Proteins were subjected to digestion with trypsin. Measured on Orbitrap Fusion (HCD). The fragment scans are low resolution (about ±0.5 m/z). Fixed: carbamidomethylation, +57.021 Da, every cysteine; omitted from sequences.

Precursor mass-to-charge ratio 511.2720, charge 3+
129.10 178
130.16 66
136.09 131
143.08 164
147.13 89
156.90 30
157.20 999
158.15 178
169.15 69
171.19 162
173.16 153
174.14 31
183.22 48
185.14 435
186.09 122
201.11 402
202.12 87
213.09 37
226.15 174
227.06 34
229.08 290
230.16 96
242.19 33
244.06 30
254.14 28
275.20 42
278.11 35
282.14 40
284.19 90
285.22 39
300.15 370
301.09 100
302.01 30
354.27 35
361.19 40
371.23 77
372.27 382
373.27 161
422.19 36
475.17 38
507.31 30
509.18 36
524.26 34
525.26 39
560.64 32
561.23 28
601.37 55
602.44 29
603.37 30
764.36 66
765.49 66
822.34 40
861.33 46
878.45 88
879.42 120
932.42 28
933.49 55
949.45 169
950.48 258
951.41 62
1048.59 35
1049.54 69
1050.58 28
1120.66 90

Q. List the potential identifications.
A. {"AIVEAVANYNDPKK": "99%"}

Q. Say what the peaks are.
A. y1 147.13, y2 275.20, y3 372.27, y5 601.37, y6 764.36, y7 878.45, y8 949.45, y8 2+ 475.17, y9 1048.59, b2 185.14, b3 284.19, y1-H2O 129.10, y3-H2O 354.27, y8-NH3 932.42, a2 157.20, imm(Y) 136.09, y5 13C 602.44

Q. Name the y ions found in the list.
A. y1, y2, y3, y5, y6, y7, y8 and y9.

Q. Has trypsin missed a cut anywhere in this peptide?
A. 1, C-terminal to K13.